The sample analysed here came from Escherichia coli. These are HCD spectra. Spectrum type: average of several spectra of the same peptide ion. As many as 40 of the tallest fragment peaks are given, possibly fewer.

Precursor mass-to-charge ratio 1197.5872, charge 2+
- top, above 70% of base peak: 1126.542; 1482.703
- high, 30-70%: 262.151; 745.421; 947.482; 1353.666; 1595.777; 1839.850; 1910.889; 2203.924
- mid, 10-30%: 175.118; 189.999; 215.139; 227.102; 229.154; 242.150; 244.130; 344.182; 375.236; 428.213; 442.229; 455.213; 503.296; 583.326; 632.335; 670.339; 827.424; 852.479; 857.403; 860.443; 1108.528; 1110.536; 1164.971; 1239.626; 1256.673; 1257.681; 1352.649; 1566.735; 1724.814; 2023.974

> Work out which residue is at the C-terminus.
R (arginine).

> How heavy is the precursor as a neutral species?
Multiplying (m/z − 1.00728) by 2 gives a neutral mass of 2393.160 Da.

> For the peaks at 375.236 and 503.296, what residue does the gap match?
A gap of 128.060 fits glutamine (Q), residue mass 128.059.

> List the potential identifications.
IEQLADEIENIY(ox)SDLEQLSR
Certainty: confident

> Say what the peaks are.
y1 175.118, y2 262.151, y3 375.236, y4 503.296, y5 632.335, y6 745.421, y7 860.443, y8 947.482, y9 1126.542, y10 1239.626, y11 1353.666, y12 1482.703, y13 1595.777, y14 1724.814, y15 1839.850, y16 1910.889, y17 2023.974, b6 670.339, y9-H2O 1108.528, a2 215.139, internal QL 242.150, internal QLAD 428.213, internal EQLA 442.229

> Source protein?
Magnesium transport protein CorA (corA, P0ABI4), residues 141 to 160.

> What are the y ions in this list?
y1, y2, y3, y4, y5, y6, y7, y8, y9, y10, y11, y12, y13, y14, y15, y16 and y17.